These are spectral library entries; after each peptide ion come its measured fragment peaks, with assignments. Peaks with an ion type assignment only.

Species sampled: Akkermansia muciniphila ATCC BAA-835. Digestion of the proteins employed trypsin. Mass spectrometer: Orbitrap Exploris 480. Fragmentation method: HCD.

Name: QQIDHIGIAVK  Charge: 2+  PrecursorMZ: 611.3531
101.07; 9 <a1>
110.07; 16 <H immonium>
129.10; 27 <y1-H2O>
130.09; 16 <y1-NH3>
147.11; 35 <y1>
239.11; 9 <b2-H2O>
240.10; 14 <b2-NH3>
246.18; 15 <y2>
257.12; 12 <b2>
317.22; 15 <y3>
387.70; 11 <b7-H2O²⁺>
444.24; 12 <b8-H2O²⁺>
467.23; 7 <b4-H2O>
479.76; 24 <b9-H2O²⁺>
487.32; 24 <y5>
538.81; 6 <y10-NH3²⁺>
600.41; 13 <y6>
602.35; 71 <prec-H2O²⁺>
602.84; 100 <prec-NH3²⁺>
604.28; 6 <b5-H2O>
605.27; 19 <b5-NH3>
718.35; 12 <b6-NH3>
737.47; 17 <y7>
774.39; 6 <b7-H2O>
775.38; 17 <b7-NH3>
792.40; 10 <b7>
852.49; 23 <y8>
888.46; 21 <b8-NH3>
905.49; 9 <b8>
958.51; 8 <b9-H2O>
959.50; 31 <b9-NH3>
965.58; 26 <y9>
976.52; 8 <b9>
1058.57; 11 <b10-NH3>
Assignment confidence: secure, 99%

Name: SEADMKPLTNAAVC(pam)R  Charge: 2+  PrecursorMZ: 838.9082
175.12; 3 <y1>
189.09; 1 <a2>
217.08; 8 <b2>
260.14; 6 <int MK>
288.12; 2 <b3>
349.17; 2 <y2>
385.14; 3 <b4-H2O>
403.15; 18 <b4>
428.20; 1 <b8-NH3²⁺>
448.23; 2 <y3>
506.19; 1 <a5>
508.27; 4 <y9²⁺>
516.17; 4 <b5-H2O>
519.27; 2 <y4>
534.19; 6 <b5>
563.81; 1 <y10-NH3²⁺>
572.32; 8 <y10²⁺>
590.31; 1 <y5>
637.84; 6 <y11²⁺>
662.28; 2 <b6>
695.35; 2 <y12²⁺>
704.35; 3 <y6>
730.87; 5 <y13²⁺>
759.34; 1 <b7>
805.40; 4 <y7>
829.90; 4 <prec-H2O²⁺>
830.40; 4 <prec-NH3²⁺>
918.48; 3 <y8>
998.51; 2 <y9-NH3>
1015.53; 100 <y9>
1143.63; 7 <y10>
1274.67; 2 <y11>
Assignment confidence: probable, 90%